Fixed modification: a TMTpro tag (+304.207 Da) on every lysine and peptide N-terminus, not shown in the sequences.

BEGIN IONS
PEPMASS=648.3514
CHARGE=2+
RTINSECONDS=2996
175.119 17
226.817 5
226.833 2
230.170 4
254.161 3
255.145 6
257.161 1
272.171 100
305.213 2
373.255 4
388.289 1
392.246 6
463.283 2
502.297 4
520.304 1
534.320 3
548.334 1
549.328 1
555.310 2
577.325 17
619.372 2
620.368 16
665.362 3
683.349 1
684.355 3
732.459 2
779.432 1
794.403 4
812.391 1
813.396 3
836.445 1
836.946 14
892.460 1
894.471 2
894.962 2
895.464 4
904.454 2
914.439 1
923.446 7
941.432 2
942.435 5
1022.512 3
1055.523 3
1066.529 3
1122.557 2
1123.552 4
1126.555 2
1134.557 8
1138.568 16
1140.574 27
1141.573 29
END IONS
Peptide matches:
1. SAAMEEVVR | near certain, 99%
Monoisotopic mass: 1294.6876 Da
Intensity explained: 16%
Bonds covered: 8 of 8
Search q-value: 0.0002
Observed mass: 1294.688 Da
Stretches of unproven order: none
Assignments:
ion	m/z
y1	175.119
y2-17	257.161
tag ion	305.213
y3	373.255
b1	392.246
b2	463.283
y4	502.297
b3	534.320
b4	665.362
b5	794.403
y8	904.454
b6	923.446
b7	1022.512
Another precursor seems to contribute: SYEEELAKDPR, 3+, precursor 649.02. Ions: y2 272.171, b2 555.310, b3 684.355, b4 813.396, b5 942.435, b6 1055.523, b7 1126.555

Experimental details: Digestion of the proteins employed trypsin. Note that the instrument was Orbitrap Fusion Lumos.